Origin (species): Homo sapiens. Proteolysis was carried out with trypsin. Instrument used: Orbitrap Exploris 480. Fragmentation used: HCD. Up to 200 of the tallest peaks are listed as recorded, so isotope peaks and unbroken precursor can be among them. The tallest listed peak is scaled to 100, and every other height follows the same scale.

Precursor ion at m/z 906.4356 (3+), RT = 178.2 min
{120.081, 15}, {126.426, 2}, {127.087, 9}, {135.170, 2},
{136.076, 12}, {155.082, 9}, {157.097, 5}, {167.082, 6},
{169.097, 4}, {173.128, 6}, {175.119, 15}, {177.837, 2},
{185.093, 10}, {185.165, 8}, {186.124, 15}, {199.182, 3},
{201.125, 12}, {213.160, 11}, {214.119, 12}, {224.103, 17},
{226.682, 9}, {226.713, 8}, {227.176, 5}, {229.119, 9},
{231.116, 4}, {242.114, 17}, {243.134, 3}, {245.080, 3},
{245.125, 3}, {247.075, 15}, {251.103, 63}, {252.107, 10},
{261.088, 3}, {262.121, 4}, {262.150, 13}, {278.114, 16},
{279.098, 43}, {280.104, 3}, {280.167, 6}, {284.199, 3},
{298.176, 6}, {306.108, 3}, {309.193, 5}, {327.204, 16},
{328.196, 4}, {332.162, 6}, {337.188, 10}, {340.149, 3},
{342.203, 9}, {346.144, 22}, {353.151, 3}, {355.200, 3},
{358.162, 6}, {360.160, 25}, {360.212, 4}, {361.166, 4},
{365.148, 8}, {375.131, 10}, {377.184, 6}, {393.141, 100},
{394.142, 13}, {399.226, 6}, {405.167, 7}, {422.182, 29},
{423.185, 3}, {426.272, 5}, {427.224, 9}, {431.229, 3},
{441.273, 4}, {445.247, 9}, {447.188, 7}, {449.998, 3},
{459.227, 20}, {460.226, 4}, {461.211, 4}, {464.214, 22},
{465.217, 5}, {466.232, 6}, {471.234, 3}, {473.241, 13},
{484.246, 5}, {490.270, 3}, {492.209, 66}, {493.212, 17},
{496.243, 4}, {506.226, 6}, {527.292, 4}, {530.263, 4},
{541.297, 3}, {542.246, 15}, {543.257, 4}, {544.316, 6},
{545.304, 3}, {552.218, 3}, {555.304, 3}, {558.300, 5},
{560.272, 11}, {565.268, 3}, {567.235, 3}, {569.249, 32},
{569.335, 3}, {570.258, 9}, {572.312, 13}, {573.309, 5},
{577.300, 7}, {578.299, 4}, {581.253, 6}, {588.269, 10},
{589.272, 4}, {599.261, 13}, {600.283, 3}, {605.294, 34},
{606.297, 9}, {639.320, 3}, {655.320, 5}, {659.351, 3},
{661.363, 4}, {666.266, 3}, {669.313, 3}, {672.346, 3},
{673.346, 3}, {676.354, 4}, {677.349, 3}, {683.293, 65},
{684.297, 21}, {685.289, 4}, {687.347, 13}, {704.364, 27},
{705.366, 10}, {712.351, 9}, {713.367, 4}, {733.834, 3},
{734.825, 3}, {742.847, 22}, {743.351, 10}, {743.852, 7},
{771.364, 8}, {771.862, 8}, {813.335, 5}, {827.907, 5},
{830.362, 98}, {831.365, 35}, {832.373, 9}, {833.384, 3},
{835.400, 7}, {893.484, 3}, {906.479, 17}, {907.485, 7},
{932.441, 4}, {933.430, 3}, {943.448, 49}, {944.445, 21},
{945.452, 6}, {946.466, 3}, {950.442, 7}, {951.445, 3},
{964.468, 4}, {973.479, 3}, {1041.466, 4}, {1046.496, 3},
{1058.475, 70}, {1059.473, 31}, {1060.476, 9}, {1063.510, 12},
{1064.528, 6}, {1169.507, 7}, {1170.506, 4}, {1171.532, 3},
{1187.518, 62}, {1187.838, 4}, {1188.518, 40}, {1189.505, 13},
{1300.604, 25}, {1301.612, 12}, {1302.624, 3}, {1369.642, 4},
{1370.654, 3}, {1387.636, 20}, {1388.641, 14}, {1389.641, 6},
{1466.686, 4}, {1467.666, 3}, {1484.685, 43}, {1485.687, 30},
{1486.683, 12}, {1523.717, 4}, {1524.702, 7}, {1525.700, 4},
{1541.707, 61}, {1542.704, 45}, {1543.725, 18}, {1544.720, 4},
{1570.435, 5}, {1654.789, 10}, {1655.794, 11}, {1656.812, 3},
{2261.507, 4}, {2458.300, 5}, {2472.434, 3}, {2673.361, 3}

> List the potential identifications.
DYNVLVMDLLGPSLEDLFNFC(cam)SR
Estimated probability: 99%
Not ruled out: nothing close

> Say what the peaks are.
{"175.119": "y1", "262.150": "y2", "422.182": "y3", "569.249": "y4", "683.293": "y5", "830.362": "y6", "943.448": "y7", "1058.475": "y8", "1187.518": "y9", "1300.604": "y10", "1387.636": "y11", "1484.685": "y12", "742.847": "y12^2", "1541.707": "y13", "771.364": "y13^2", "1654.789": "y14", "827.907": "y14^2", "279.098": "b2", "393.141": "b3", "492.209": "b4", "605.294": "b5", "704.364": "b6", "835.400": "b7", "1063.510": "b9", "245.125": "y2-NH3", "666.266": "y5-NH3", "813.335": "y6-NH3", "1169.507": "y9-H2O", "1466.686": "y12-H2O", "1467.666": "y12-NH3", "261.088": "b2-H2O", "375.131": "b3-H2O", "588.269": "b5-NH3", "1046.496": "b9-NH3", "251.103": "a2", "365.148": "a3", "464.214": "a4", "577.300": "a5", "127.087": "int. GP-CO", "155.082": "int. GP", "157.097": "int. PS-CO", "167.082": "int. PS-H2O", "173.128": "int. SL-CO", "185.093": "int. PS", "185.165": "int. VL-CO", "186.124": "int. NV-CO", "199.182": "int. LL-CO", "201.125": "int. SL", "213.160": "int. VL", "214.119": "int. NV", "224.103": "int. GPS-H2O", "227.176": "int. LL", "229.119": "int. DL", "231.116": "int. VM", "242.114": "int. GPS", "243.134": "int. LE", "245.080": "int. ED", "247.075": "int. MD", "262.121": "int. FN", "278.114": "int. YN", "280.167": "int. PSL-H2O", "284.199": "int. LLG", "298.176": "int. PSL", "327.204": "int. NVL", "340.149": "int. LED-H2O", "342.203": "int. DLL", "346.144": "int. VMD", "355.200": "int. LGPS", "358.162": "int. LED", "360.160": "int. MDL", "377.184": "int. YNV", "399.226": "int. DLLG", "426.272": "int. NVLV", "459.227": "int. LVMD", "473.241": "int. MDLL", "490.270": "int. YNVL", "542.246": "int. PSLED", "120.081": "imm(F)", "136.076": "imm(Y)", "252.107": "a2 M+1", "280.104": "b2 M+1", "361.166": "int. MDL M+1", "394.142": "b3 M+1", "423.185": "y3 M+1", "460.226": "int. LVMD M+1", "465.217": "a4 M+1", "493.212": "b4 M+1", "578.299": "a5 M+1", "589.272": "b5-NH3 M+1", "606.297": "b5 M+1", "684.297": "y5 M+1", "705.366": "b6 M+1", "743.351": "y12^2 M+1", "743.852": "y12^2 M+2", "771.862": "y13^2 M+1", "831.365": "y6 M+1", "832.373": "y6 M+2", "944.445": "y7 M+1", "945.452": "y7 M+2", "1059.473": "y8 M+1", "1060.476": "y8 M+2", "1170.506": "y9-H2O M+1", "1188.518": "y9 M+1", "1301.612": "y10 M+1", "1302.624": "y10 M+2", "1388.641": "y11 M+1", "1389.641": "y11 M+2", "1485.687": "y12 M+1", "1486.683": "y12 M+2", "1542.704": "y13 M+1", "1655.794": "y14 M+1"}